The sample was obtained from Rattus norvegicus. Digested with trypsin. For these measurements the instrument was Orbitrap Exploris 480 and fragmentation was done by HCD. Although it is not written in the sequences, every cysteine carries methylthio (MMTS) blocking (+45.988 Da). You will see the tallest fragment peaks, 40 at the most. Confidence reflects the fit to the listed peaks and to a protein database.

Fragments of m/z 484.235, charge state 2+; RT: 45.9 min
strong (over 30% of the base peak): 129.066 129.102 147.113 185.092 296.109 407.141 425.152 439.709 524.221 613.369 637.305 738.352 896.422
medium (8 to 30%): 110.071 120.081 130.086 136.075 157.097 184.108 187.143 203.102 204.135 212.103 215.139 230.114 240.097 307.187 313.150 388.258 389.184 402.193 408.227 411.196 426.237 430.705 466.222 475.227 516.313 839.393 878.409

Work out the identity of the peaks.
{"y1 +K": 147.11, "y2 +C": 296.11, "y3 +E": 425.15, "y4 +V": 524.22, "y5 +L": 637.31, "y6 +T": 738.35, "y7 +T": 839.39, "y8 +G": 896.42, "b2 +AG": 129.07, "b3 +T": 230.11, "y1-H2O": 129.10, "y1-NH3": 130.09, "y3-H2O": 407.14, "y7-H2O²⁺": 411.20, "y8-H2O": 878.41, "y8-H2O²⁺": 439.71, "b3-H2O": 212.10, "b4-H2O": 313.15, "b5-H2O": 426.24, "prec-H2O²⁺": 475.23, "int(TT-H2O)": 185.09, "int(TL-CO)": 187.14, "int(TT)": 203.10, "int(TL)": 215.14}

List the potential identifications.
AGTTLVECK
Est. probability: 99%

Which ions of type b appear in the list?
b2 and b3.

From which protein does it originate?
Probable imidazolonepropionase (Amdhd1, D4AAV1), residues 233 to 241; the same sequence is also encoded elsewhere (other genes: 1).

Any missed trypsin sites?
No missed cleavages.

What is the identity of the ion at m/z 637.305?
At m/z 637.305 the ion is y5, which denotes the last 5 residues (LVECK), charge 1+.